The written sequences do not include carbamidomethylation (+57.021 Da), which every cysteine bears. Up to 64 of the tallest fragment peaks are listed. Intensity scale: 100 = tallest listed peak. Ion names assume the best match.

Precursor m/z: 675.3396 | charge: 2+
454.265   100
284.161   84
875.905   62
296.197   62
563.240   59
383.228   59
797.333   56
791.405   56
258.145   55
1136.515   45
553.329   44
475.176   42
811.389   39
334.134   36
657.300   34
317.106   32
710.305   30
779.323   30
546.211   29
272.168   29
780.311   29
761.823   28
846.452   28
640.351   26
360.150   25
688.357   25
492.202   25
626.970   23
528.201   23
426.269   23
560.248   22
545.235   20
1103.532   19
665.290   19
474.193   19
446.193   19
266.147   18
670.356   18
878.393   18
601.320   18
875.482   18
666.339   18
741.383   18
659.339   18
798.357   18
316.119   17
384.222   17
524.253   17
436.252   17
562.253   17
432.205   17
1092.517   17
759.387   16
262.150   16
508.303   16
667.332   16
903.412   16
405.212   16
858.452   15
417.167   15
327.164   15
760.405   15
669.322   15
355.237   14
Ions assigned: {"334.13": "y3", "492.20": "y5", "563.24": "y6", "710.31": "y7", "797.33": "y8", "1092.52": "y11", "258.15": "b3", "454.27": "b5", "553.33": "b6", "640.35": "b7", "858.45": "b9", "316.12": "y3-H2O", "317.11": "y3-NH3", "417.17": "y4-H2O", "474.19": "y5-H2O", "475.18": "y5-NH3", "545.24": "y6-H2O", "546.21": "y6-NH3", "779.32": "y8-H2O", "780.31": "y8-NH3", "878.39": "y9-H2O", "436.25": "b5-H2O", "426.27": "a5", "666.34": "p-H2O 2+", "266.15": "internal VSP-H2O", "284.16": "internal VSP", "296.20": "internal PVV", "360.15": "internal GTNS", "383.23": "internal VSPV", "405.21": "internal VSFA"}
ID: AVSPVVSFAGTNSN - very strong
Mods: none
Calculated mass: 1348.6623 Da
Share of listed intensity explained: 57%
Cleavages seen: 7 of 13
Specificity: one end was not made by the enzyme

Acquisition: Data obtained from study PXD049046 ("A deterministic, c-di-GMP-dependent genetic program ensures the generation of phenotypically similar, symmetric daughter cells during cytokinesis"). The origin of the sample is Myxococcus xanthus. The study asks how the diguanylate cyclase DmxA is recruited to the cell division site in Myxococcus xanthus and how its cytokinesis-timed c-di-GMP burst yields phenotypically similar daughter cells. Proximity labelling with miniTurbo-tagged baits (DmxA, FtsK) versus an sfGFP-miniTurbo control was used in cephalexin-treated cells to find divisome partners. Experimental condition: material: cells; treatment: biotin 100 µM and cephalexin 35 µg/ml; time: 4 h; medium: 1% CTT liquid medium; extract: streptavidin enrichment of biotinylated proteins, on-bead tryptic digest. For digestion, trypsin was used. Instrument: Orbitrap Exploris 480, HCD.